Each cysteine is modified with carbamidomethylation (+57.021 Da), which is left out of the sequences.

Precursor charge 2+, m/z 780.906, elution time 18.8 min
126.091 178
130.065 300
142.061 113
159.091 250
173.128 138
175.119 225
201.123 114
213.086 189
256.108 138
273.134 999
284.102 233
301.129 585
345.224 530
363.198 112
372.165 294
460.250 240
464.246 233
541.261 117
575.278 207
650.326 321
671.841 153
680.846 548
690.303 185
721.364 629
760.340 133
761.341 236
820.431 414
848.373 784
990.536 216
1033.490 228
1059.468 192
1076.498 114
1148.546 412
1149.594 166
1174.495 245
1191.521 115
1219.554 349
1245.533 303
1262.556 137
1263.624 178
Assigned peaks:
175.119 y1 +R
363.198 y3 +ST
464.246 y4 +T
650.326 y5 +W
721.364 y6 +A
820.431 y7 +V
990.536 y8 +K(ac)
1263.624 y11 +DGT
680.846 y12^2 +P
201.123 b2 +IS
671.841 y12-H2O^2
173.128 a2
541.261 int PDGTK(ac)
126.091 imm K(ac)-NH3
159.091 imm W
Hits:
  ISPDGTK(ac)VAWTSTR, probability 0.99
Modified residues: acetylation on K7 | Elemental formula: C68H109N19O23 | Calculated mass: 1559.7944 Da | Intensity explained: 34% | Cleavages seen: 9 of 13 | Organism: Streptomyces coelicolor | Measured neutral mass: 1559.797 Da

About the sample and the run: Species: Streptomyces coelicolor. The study maps lysine acetylation and succinylation in Streptomyces coelicolor and tests how deleting the sirtuin-type deacylases CobB1 and CobB2 changes them. Wild type was profiled for the acetylome, and wild type, ∆SccobB1 and ∆SccobB2 were quantified in three biological replicates after antibody enrichment of acetylated or succinylated peptides. The proteins were cleaved with trypsin. Peptides were fragmented with HCD and the spectra were recorded on Q Exactive HF-X.